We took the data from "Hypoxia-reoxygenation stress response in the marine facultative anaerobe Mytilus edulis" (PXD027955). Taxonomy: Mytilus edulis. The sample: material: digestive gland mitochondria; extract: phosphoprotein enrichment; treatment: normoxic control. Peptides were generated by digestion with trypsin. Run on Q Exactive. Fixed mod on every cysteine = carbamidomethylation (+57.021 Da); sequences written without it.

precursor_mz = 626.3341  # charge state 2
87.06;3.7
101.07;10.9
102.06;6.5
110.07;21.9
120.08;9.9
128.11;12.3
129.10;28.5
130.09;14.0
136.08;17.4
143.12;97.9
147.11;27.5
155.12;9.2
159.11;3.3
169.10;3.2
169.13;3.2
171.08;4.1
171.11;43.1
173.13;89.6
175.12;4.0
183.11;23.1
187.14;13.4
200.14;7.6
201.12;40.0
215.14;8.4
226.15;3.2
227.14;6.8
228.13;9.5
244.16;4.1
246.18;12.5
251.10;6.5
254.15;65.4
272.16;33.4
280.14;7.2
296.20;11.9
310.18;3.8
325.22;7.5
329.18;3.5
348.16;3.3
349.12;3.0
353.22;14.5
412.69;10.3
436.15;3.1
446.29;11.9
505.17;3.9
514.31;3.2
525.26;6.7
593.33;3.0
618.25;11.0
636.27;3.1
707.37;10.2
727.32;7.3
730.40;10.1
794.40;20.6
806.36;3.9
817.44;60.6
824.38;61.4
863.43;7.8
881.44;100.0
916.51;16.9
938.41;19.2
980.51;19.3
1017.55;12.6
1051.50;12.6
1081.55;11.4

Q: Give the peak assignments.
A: y1 at 147.11; y2 at 246.18; y4 at 446.29; y5 at 593.33; y6 at 707.37; y7 at 794.40; y8 at 881.44; y9 at 980.51; y10 at 1081.55; b2 at 171.11; b3 at 272.16; b8 at 806.36; y1-H2O at 129.10; y1-NH3 at 130.09; y7-CH4SO at 730.40; y8-CH4SO at 817.44; y8-H2O at 863.43; y9-CH4SO at 916.51; y10-CH4SO at 1017.55; b3-H2O at 254.15; b4-H2O at 353.22; a2 at 143.12; a3 at 244.16; internal TV-CO at 173.13; internal TV-H2O at 183.11; internal IT-CO at 187.14; internal TV at 201.12; internal IT at 215.14; internal M[Oxidation]SI at 348.16; internal SNM[Oxidation] at 349.12; internal SSNM[Oxidation] at 436.15; immonium N at 87.06

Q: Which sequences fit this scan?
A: GITVSSNM[Oxidation]SIVK
Probability correct: 99%

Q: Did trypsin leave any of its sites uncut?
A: It has none.

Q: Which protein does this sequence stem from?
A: SLC9A3R1 (MEDL_3036, A0A8S3PUB7), residues 288 to 299.